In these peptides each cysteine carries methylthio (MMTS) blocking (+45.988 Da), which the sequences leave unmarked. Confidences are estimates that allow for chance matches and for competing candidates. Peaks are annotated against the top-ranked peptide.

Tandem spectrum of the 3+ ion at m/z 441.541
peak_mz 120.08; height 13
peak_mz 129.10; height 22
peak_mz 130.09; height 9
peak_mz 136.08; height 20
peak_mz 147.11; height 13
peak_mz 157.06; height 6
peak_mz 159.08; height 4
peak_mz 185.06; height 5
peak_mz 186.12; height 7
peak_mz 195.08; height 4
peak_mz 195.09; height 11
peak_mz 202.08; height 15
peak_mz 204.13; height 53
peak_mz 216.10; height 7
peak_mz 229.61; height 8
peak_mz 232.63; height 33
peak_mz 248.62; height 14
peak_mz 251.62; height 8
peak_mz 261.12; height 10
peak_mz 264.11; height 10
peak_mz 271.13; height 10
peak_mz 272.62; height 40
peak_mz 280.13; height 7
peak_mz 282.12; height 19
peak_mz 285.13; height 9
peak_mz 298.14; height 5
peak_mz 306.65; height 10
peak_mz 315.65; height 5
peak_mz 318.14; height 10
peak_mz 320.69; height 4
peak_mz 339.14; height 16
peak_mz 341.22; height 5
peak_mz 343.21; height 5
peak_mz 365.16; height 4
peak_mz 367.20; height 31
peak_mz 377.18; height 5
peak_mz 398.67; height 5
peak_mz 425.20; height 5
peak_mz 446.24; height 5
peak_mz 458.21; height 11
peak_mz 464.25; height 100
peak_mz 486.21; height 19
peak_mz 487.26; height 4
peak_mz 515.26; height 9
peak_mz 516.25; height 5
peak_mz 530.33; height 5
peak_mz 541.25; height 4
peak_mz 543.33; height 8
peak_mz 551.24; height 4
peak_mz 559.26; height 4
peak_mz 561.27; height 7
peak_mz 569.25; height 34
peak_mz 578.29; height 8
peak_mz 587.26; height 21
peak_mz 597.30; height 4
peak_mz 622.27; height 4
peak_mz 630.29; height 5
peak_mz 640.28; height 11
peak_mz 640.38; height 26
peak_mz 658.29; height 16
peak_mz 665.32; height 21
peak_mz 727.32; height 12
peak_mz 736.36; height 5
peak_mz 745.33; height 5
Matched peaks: 147.11 [y1 +K], 204.13 [y2 +G], 367.20 [y3 +Y], 464.25 [y4 +P], 232.63 [y4^2], 578.29 [y5 +N], 665.32 [y6 +S], 736.36 [y7 +A], 282.12 [b3 +SGH], 339.14 [b4 +G], 486.21 [b5 +F], 587.26 [b6 +T], 658.29 [b7 +A], 745.33 [b8 +S], 129.10 [y1-H2O], 130.09 [y1-NH3], 186.12 [y2-H2O], 446.24 [y4-H2O], 561.27 [y5-NH3], 264.11 [b3-H2O], 569.25 [b6-H2O], 285.13 [b6-H2O^2], 640.28 [b7-H2O], 727.32 [b8-H2O], 551.24 [b11-H2O^2], 458.21 [a5], 559.26 [a6], 159.08 [internal AS], 195.09 [internal GH], 202.08 [internal SN], 261.12 [internal PY], 318.14 [internal PYG], 377.18 [internal GFTA], 120.08 [immonium F], 136.08 [immonium Y]
Proposed sequence: SGHGFTASNPYGK
Assignment confidence: 99%
Backbone bonds with an ion: 10 of 12 | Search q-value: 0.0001 | Protein match: ATP-dependent RNA helicase (AXG93_4875s1170, A0A176WML7) | Taxon: Marchantia polymorpha

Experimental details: The sample was prepared from Marchantia polymorpha. Proteins were proteolysed with trypsin. The spectra come from Orbitrap Exploris 480, and fragmentation was by HCD.